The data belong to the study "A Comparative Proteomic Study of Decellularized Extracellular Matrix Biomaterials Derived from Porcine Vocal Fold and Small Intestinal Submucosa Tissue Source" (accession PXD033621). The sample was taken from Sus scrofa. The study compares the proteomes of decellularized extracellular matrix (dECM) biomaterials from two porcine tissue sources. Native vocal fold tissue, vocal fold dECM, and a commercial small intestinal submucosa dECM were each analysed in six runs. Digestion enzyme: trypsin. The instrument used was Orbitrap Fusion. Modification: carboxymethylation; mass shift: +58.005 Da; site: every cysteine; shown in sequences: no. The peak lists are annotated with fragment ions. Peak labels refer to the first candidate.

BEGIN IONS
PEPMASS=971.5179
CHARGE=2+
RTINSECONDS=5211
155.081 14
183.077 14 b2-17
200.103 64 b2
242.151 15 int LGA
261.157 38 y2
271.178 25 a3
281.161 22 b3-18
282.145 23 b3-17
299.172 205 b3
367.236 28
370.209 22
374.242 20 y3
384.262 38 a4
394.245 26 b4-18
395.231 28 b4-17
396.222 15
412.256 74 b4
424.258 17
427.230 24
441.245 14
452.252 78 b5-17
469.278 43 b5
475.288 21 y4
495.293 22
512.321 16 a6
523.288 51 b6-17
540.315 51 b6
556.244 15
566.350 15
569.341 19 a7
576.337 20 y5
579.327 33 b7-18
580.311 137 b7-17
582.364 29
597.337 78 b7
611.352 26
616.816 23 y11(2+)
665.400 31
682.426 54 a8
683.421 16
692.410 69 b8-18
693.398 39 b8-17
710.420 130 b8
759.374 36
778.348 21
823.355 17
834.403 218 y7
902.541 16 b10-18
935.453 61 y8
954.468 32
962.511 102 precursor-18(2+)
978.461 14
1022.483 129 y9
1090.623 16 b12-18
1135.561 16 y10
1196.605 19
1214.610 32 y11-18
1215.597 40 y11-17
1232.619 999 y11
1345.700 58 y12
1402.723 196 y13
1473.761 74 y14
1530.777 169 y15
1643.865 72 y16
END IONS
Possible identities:
1. QAVLGAGLPISTPCTTINK, 99%
Modifications: only the fixed ones | Theoretical neutral mass: 1941.0241 Da | Precursor error: -1.5 ppm | Explained intensity: 90% | Backbone bonds with an ion: 15 of 18 | Protein: Acetyl-CoA acetyltransferase, mitochondrial (ACAT1, A0A4X1UYA3) | Position in protein: 153-171 | Observed mass: 1941.021 Da | Order taken from the database: Q1-A2, P13-C14, N18-K19